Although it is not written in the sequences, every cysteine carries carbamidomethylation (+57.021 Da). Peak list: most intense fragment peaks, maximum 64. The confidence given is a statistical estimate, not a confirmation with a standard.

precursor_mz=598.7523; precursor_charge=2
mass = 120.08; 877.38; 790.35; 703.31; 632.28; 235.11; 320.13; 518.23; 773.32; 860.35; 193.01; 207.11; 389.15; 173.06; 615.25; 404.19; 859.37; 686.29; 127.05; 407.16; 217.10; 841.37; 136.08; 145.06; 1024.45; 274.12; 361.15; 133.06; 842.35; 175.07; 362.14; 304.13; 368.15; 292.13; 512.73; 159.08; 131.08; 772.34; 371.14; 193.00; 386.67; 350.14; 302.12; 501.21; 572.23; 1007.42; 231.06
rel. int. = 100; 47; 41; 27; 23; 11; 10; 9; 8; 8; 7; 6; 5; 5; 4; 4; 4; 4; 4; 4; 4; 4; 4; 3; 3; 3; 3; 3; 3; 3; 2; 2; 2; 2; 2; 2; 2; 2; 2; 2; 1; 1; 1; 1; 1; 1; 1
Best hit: GDFSSANNRDN [0.99]
Calculated monoisotopic mass: 1195.4854 Da; Mass error: +3.9 ppm; Backbone bonds with an ion: 8 of 10; Source protein: Fibrinogen alpha chain (FGA, P02671); Order taken from the database: G1-D2, R9-D10
Peak assignments: 120.08 is immonium F | 131.08 is int. SA-CO | 133.06 is y1 | 145.06 is a2 | 159.08 is int. SA | 173.06 is b2 | 175.07 is int. SS | 207.11 is int. FS-CO | 217.10 is int. FS-H2O | 231.06 is y2-NH3 | 235.11 is int. FS | 292.13 is a3 | 302.12 is b3-H2O | 320.13 is b3 | 350.14 is int. DFS | 386.67 is y7-H2O++ | 389.15 is b4-H2O | 404.19 is y3 | 407.16 is b4 | 501.21 is y4-NH3 | 512.73 is y9++ | 518.23 is y4 | 615.25 is y5-NH3 | 632.28 is y5 | 686.29 is y6-NH3 | 703.31 is y6 | 772.34 is y7-H2O | 773.32 is y7-NH3 | 790.35 is y7 | 859.37 is y8-H2O | 860.35 is y8-NH3 | 877.38 is y8 | 1007.42 is y9-NH3 | 1024.45 is y9

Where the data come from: Taxon: Homo sapiens. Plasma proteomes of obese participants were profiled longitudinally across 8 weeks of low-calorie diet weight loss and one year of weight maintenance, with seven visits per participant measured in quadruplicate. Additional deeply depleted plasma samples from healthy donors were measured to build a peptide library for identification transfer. Conditions of this sample: material: blood plasma; clinical group: obesity; extract: undepleted plasma digest. Fragmentation | HCD.